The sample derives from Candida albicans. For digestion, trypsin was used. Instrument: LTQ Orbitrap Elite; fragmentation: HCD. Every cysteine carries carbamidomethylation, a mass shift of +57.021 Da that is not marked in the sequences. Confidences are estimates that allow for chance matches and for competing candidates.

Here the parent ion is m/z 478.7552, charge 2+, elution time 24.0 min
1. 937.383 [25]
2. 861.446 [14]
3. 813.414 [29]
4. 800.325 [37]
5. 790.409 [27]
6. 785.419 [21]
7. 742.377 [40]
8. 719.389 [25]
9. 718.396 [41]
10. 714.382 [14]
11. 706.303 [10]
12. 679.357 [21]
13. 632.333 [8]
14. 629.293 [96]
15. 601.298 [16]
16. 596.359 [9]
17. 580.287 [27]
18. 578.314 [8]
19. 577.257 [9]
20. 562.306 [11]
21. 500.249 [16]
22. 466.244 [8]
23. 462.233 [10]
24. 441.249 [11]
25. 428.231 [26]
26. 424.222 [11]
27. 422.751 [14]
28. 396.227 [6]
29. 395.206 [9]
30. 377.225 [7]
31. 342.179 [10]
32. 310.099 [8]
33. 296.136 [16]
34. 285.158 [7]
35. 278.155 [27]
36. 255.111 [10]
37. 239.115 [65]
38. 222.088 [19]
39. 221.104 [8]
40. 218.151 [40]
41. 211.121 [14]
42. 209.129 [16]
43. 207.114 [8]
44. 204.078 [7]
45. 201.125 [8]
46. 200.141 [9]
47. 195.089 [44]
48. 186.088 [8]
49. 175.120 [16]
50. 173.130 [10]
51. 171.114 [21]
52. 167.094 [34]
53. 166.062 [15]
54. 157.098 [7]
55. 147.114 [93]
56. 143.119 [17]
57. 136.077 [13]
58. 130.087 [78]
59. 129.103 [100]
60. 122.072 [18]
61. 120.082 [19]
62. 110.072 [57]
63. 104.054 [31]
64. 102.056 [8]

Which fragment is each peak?
Imm-M = 104.054, Imm-H = 110.072, y1-H2O = 129.103, y1-NH3 = 130.087, y1 = 147.114, a2 = 211.121, b2-H2O = 221.104, b2 = 239.115, y2 = 278.155, int. VAN = 285.158, b3 = 296.136, int. GVAN = 342.179, y3 = 377.225, b4 = 395.206, y8(2+) = 428.231, b5 = 466.244, y5 = 562.306, b6 = 580.287, b7 = 679.357, y7 = 718.396

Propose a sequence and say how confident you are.
1) THGVANVMK: 0.99

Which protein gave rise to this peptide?
Lanosterol 14-alpha demethylase (ERG11, P10613), residues 182 to 190.

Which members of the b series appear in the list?
b2, b3, b4, b5, b6 and b7.

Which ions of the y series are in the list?
y1, y2, y3, y5, y7 and y8.